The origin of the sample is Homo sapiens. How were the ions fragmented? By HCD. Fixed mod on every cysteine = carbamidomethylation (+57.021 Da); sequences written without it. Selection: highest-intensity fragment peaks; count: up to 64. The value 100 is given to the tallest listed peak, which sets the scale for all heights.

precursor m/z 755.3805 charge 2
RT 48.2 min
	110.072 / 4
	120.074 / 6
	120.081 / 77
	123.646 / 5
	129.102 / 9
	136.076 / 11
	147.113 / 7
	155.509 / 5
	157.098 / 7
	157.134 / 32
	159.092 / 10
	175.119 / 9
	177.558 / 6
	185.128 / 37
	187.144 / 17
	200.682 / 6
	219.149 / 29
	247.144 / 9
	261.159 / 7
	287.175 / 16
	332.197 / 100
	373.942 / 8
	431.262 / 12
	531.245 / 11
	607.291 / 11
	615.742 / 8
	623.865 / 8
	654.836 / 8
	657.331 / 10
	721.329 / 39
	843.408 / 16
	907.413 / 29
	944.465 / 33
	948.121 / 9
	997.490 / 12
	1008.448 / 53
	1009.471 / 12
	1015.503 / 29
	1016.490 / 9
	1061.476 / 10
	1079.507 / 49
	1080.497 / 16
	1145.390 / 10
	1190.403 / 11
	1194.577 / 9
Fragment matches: [(120.081, "immonium F"), (129.102, "y1-H2O"), (147.113, "y1"), (157.134, "a2"), (159.092, "immonium W"), (185.128, "b2"), (219.149, "int. FV-CO"), (247.144, "int. FV"), (261.159, "int. LF"), (332.197, "b3"), (431.262, "b4"), (531.245, "y9-H2O++"), (607.291, "y5"), (657.331, "y6-CH4SO"), (721.329, "y6"), (843.408, "y7-CH4SO"), (907.413, "y7"), (1008.448, "y8"), (1015.503, "y9-CH4SO"), (1061.476, "y9-H2O"), (1079.507, "y9")]
Best candidate: ALFVATWNM[Oxidation]QGQK
Confidence: 0.99
Monoisotopic mass: 1508.7446 Da
Matched intensity: 71%
Protein: Phosphatidylinositol polyphosphate 5-phosphatase type IV (INPP5E, Q9NRR6)
Location: 300-312
Protein's organism: Homo sapiens
Order not fixed by the main ion series: A1-L2, M9-Q12